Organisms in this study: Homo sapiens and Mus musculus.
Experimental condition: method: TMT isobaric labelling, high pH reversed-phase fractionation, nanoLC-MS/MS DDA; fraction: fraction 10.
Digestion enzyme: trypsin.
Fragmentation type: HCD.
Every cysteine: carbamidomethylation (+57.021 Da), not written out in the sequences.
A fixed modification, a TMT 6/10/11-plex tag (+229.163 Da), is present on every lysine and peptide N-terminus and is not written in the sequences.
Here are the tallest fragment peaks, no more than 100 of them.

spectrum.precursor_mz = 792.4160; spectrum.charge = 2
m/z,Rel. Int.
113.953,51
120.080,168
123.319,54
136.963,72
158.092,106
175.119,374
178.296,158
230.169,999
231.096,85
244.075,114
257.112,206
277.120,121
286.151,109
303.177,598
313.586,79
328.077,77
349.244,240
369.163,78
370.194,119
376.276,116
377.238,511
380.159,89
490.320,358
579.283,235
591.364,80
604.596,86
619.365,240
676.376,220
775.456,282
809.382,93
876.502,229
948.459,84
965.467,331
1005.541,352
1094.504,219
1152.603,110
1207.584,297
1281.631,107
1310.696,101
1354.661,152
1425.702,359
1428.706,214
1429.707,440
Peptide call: FLEGVTEFEQR
Chance of being right: 99%
Modified residues: only the fixed ones; Monoisotopic mass: 1582.8194 Da; Precursor mass error: -1.2 ppm; Backbone bonds with an ion: 10 of 10; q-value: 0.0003; Source protein: Nuclear pore complex protein Nup107 (Nup107, Q8BH74); Termini: one end was not made by the enzyme
Fragment ions: [(175.119, "y1"), (303.177, "y2"), (579.283, "y4"), (809.382, "y6"), (965.467, "y8"), (1094.504, "y9"), (1207.584, "y10"), (377.238, "b1"), (490.320, "b2"), (619.365, "b3"), (676.376, "b4"), (775.456, "b5"), (876.502, "b6"), (1005.541, "b7"), (1152.603, "b8"), (1281.631, "b9"), (158.092, "y1-NH3"), (286.151, "y2-NH3"), (349.244, "a1"), (591.364, "a3"), (231.096, "TE internal"), (277.120, "EF internal"), (120.080, "F immonium"), (230.169, "intact tag")]